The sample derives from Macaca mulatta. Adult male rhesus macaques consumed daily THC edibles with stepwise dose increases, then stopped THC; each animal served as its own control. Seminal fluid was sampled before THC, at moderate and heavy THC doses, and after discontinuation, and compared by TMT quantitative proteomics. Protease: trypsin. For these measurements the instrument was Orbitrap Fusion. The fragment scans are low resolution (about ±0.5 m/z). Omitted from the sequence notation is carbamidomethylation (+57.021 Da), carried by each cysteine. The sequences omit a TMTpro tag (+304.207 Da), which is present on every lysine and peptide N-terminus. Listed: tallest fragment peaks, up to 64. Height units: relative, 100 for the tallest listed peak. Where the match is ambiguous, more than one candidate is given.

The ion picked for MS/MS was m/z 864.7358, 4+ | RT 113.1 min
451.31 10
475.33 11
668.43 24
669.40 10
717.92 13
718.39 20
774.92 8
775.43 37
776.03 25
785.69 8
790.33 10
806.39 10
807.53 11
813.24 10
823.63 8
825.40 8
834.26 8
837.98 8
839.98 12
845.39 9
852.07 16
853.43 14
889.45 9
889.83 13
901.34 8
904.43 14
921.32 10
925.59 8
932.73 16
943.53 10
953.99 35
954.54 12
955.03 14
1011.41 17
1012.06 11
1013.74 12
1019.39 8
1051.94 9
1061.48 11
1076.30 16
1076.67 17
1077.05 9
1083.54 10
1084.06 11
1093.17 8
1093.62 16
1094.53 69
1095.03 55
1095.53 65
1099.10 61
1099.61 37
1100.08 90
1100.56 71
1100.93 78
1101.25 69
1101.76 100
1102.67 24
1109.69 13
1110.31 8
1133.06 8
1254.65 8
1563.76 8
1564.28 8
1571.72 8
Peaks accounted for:
475.33,y5 2+
774.92,y10 2+
825.40,y11 2+ +T
889.45,y12 2+ +E
953.99,y13 2+ +E
1011.41,y14 2+ +D
852.07,y16 3+ +KV
1013.74,y20 3+
790.33,b4
668.43,b6 2+ +LK
717.92,b7 2+ +V
775.43,b8 2+ +D
839.98,b9 2+ +E
904.43,b10 2+ +E
1019.39,b12 2+ +TQ
1084.06,b13 2+ +E
1133.06,b14 2+ +V
1254.65,b16 2+ +LE
1095.03,b20 3+
932.73,y18 3+ or y5-NH3
1061.48,y15 2+ or y6-NH3
Leading candidate: LNEELKVDEETQEVLENLKDR
Probability: 99%
Competing matches: none
Modifications: only the fixed ones
Intensity explained: 25%
Backbone bonds with an ion: 14 of 20
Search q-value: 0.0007
Order taken from the database: N2-E4, L15-E16, N17-D20